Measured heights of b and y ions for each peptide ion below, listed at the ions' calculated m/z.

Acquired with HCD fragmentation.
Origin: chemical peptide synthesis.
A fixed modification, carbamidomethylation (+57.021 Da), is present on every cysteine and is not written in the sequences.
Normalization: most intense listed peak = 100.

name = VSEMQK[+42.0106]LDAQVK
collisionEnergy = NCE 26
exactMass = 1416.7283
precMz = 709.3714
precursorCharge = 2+
Mass	RA	Ion
147.113	37	y1
187.108	18	b2
246.181	25	y2
316.150	38	b3
374.240	14	y3
445.277	33	y4
447.191	18	b4
486.280	25	y8²⁺
551.800	48	y9²⁺
560.304	73	y5
575.249	12	b5
616.321	16	y10²⁺
659.837	27	y11²⁺
673.388	100	y6
745.355	19	b6
843.493	100	y7
858.439	6	b7
971.552	75	y8
1102.593	64	y9
1172.562	14	b10
1231.635	31	y10
1271.630	6	b11
1318.667	19	y11
//

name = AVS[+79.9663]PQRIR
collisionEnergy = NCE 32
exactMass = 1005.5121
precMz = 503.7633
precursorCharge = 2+
Mass	RA	Ion
171.113	3	b2
175.119	36	y1
288.203	7	y2
335.211	100	y5²⁺
338.111	2	b3
418.711	9	y6²⁺
444.304	3	y3
669.415	15	y5
719.324	2	b6
832.408	2	b7
836.414	2	y6
//

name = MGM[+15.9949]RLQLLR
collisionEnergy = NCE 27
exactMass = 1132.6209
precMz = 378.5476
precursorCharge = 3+
Mass	RA	Ion
175.119	12	y1
189.069	3	b2
288.203	4	y2
399.769	6	y6²⁺
401.287	9	y3
473.287	14	y7²⁺
501.797	100	y8²⁺
529.346	4	y4
642.430	3	y5
//

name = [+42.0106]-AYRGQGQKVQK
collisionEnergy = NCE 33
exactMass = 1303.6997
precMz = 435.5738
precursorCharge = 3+
Mass	RA	Ion
147.113	100	y1
217.113	2	b3²⁺
251.671	6	y4²⁺
275.171	42	y2
277.118	4	b2
309.653	5	b5²⁺
315.700	2	y5²⁺
338.164	8	b6²⁺
344.211	8	y6²⁺
374.240	58	y3
433.219	38	b3
436.751	10	y8²⁺
490.241	38	b4
502.335	41	y4
514.802	19	y9²⁺
515.775	60	b9²⁺
579.804	38	b10²⁺
596.333	91	y10²⁺
618.299	55	b5
630.393	4	y5
675.321	54	b6
687.415	23	y6
803.379	79	b7
872.495	9	y8
931.474	18	b8
1030.543	5	b9
//

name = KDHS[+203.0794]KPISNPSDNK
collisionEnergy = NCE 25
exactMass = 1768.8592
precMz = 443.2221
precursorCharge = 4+
Mass	RA	Ion
147.113	12	y1
244.129	26	b2
261.156	100	y2
280.637	24	y5²⁺
376.183	3	y3
381.188	4	b3
463.215	9	y4
486.243	27	y9²⁺
560.267	73	y5
654.333	60	b10²⁺
674.310	14	y6
761.342	36	y7
971.479	20	y9
//

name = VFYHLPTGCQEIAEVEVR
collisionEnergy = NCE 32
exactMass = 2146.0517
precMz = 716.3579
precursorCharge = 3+
Mass	RA	Ion
175.119	12	y1
247.144	8	b2
274.187	23	y2
403.230	10	y3
429.729	1	b7²⁺
458.240	2	b8²⁺
502.298	25	y4
538.255	4	b9²⁺
547.266	19	b4
602.284	6	b10²⁺
631.341	34	y5
660.350	37	b5
666.806	9	b11²⁺
702.378	100	y6
744.362	3	y13²⁺
757.403	2	b6
815.462	42	y7
858.451	6	b7
915.472	6	b8
944.505	20	y8
1072.563	6	y9
1075.503	8	b9
1203.562	4	b10
1332.604	10	b11
1487.716	2	y13
//

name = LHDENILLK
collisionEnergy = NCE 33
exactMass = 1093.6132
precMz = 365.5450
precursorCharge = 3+
Mass	RA	Ion
147.113	100	y1
187.144	2	y3²⁺
251.150	58	b2
260.197	58	y2
305.135	2	b5²⁺
366.177	35	b3
373.281	29	y3
486.365	3	y4
495.220	19	b4
609.263	30	b5
722.347	3	b6
//

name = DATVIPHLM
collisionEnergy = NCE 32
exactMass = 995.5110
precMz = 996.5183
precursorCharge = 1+
Mass	RA	Ion
187.071	2	b2
263.142	2	y2
288.119	25	b3
387.187	26	b4
400.201	25	y3
497.254	100	y4
500.271	6	b5
597.324	3	b6
610.338	8	y5
734.383	8	b7
847.467	5	b8
//